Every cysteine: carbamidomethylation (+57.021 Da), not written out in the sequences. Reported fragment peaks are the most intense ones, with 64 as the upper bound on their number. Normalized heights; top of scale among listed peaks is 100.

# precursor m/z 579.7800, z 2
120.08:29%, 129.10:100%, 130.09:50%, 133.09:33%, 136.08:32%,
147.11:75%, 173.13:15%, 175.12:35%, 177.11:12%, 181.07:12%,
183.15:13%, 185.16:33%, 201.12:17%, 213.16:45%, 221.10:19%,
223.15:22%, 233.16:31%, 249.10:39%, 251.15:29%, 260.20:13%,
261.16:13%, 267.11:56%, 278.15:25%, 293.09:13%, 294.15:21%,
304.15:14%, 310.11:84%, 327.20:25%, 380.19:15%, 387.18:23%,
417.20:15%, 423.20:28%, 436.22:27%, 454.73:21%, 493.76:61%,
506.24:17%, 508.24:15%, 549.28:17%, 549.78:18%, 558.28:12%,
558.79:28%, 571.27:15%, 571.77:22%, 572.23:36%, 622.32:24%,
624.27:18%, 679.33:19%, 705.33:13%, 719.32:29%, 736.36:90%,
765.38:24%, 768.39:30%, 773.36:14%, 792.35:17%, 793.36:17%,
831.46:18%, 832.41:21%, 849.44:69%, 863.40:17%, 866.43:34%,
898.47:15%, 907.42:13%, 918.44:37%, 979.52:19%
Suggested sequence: (carb)-EHINSVSAMK (confidence 0.99)
Modifications: carbamylation on the N-terminus
Elemental formula: C47H79N15O17S
Error: -3.8 ppm
Cleavages seen: 8 of 9
Source protein: Cytoplasmic dynein 1 heavy chain 1 (DYNC1H1, Q14204)
Residues: 1499-1508
Organism: Homo sapiens
Neutral mass: 1157.545 Da
Residues the ladder does not order: S7-A8
Annotation:
120.08:29% [?], 129.10:100% [y1-H2O], 130.09:50% [y1-NH3], 133.09:33% [?], 136.08:32% [?],
147.11:75% [y1], 173.13:15% [?], 175.12:35% [?], 177.11:12% [?], 181.07:12% [?],
183.15:13% [?], 185.16:33% [?], 201.12:17% [?], 213.16:45% [?], 221.10:19% [?],
223.15:22% [?], 233.16:31% [?], 249.10:39% [?], 251.15:29% [?], 260.20:13% [?],
261.16:13% [?], 267.11:56% [?], 278.15:25% [y2], 293.09:13% [?], 294.15:21% [?],
304.15:14% [?], 310.11:84% [b2], 327.20:25% [?], 380.19:15% [?], 387.18:23% [?],
417.20:15% [?], 423.20:28% [b3], 436.22:27% [y4], 454.73:21% [?], 493.76:61% [y9²⁺],
506.24:17% [?], 508.24:15% [?], 549.28:17% [?], 549.78:18% [?], 558.28:12% [?],
558.79:28% [?], 571.27:15% [precursor-NH3²⁺], 571.77:22% [?], 572.23:36% [?], 622.32:24% [y6],
624.27:18% [b5], 679.33:19% [?], 705.33:13% [b6-H2O], 719.32:29% [?], 736.36:90% [y7],
765.38:24% [?], 768.39:30% [?], 773.36:14% [?], 792.35:17% [b7-H2O], 793.36:17% [?],
831.46:18% [?], 832.41:21% [?], 849.44:69% [y8], 863.40:17% [b8-H2O], 866.43:34% [?],
898.47:15% [?], 907.42:13% [?], 918.44:37% [?], 979.52:19% [?]

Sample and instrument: Organism: Homo sapiens. Conditions of this sample: run type: fraction series; strain: HEK293; material: cells; dose: 1 mg peptide; fraction: 03. Digestion enzyme: trypsin. The data were collected using HCD fragmentation.